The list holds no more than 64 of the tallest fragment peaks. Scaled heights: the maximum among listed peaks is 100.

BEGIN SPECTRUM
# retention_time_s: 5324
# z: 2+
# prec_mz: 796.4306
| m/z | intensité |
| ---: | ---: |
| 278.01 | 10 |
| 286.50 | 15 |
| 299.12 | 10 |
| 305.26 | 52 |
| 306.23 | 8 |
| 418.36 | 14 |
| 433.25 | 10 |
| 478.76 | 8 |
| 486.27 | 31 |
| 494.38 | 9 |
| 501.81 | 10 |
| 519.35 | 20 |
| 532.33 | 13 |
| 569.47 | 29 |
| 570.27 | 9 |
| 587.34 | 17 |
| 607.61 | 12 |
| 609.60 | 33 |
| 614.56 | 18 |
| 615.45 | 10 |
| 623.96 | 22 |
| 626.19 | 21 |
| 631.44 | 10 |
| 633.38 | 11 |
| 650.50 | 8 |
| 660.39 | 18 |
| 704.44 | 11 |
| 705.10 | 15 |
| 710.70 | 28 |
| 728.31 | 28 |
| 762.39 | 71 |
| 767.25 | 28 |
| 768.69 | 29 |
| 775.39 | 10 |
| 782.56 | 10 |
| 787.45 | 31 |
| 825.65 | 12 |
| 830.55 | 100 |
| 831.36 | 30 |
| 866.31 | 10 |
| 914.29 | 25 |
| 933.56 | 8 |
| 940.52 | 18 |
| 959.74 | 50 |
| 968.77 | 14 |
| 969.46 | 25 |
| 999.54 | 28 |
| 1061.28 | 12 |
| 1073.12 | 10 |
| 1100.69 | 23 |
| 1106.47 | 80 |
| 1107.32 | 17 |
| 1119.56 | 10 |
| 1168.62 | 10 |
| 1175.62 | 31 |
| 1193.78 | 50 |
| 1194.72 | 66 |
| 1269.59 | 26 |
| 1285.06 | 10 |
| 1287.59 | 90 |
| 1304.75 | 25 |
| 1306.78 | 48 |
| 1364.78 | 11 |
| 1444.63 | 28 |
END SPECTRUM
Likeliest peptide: VGELSFEGLELISAK 0.99
PTMs: none
Intensity explained: 45%
Bonds covered: 8 of 14
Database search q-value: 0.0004
Protein match: Large ribosomal subunit protein bL25 (rplY, Q89YZ1)
Position in protein: 160-174
Labelled peaks:
| m/z | ion |
|---|---|
| 830.55 | y_8 |
| 1287.59 | b_12 |
| 1106.47 | y_10 |
| 762.39 | b_7 |
| 305.26 | y_3 |
| 959.74 | y_9 |
| 1193.78 | y_11 |
| 1306.78 | y_12 |
| 486.27 | b_5 |
| 787.45 | p-H2O++ |
| 831.36 | y_8 isotope |
| 660.39 | y_6 |
| 1107.32 | y_10 isotope |
| 418.36 | y_4 |
| 633.38 | b_6 |

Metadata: The material is from Bacteroides thetaiotaomicron. Conditions of this sample: strain: 3731. Proteins were subjected to digestion with trypsin. Spectra were acquired by CID fragmentation; the instrument was LTQ Orbitrap Classic. Fragments were measured at unit resolution, so match them within 0.5 m/z.